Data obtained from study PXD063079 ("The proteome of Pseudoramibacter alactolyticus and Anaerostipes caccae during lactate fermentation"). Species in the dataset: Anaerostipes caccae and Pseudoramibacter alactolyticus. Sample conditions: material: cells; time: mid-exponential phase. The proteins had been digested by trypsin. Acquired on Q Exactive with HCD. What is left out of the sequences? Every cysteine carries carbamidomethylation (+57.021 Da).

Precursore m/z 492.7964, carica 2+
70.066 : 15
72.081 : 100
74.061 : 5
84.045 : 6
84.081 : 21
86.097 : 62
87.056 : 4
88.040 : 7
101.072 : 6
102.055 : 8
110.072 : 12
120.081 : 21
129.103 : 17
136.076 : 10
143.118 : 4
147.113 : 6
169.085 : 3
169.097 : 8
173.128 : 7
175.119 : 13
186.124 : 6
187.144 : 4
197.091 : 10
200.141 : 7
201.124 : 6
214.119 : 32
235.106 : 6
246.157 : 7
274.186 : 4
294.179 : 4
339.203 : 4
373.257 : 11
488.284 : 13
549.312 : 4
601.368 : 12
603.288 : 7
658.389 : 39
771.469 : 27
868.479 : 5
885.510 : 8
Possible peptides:
* VNLGLDVVR: 0.99
Modified residues: none
Monoisotopic mass: 983.5764 Da
Precursor mass error: +1.9 ppm
Source protein: 4-diphosphocytidyl-2-C-methyl-D-erythritol kinase (ispE, B0MH99)
Position in protein: 12-20
Order taken from the database: none
Peak labels:
mz,ion
175.119,y1
274.186,y2
373.257,y3
488.284,y4
601.368,y5
658.389,y6
771.469,y7
885.510,y8
214.119,b2
868.479,y8-NH3
197.091,b2-NH3
186.124,a2
72.081,immonium V
86.097,immonium L/I
87.056,immonium N
88.040,immonium D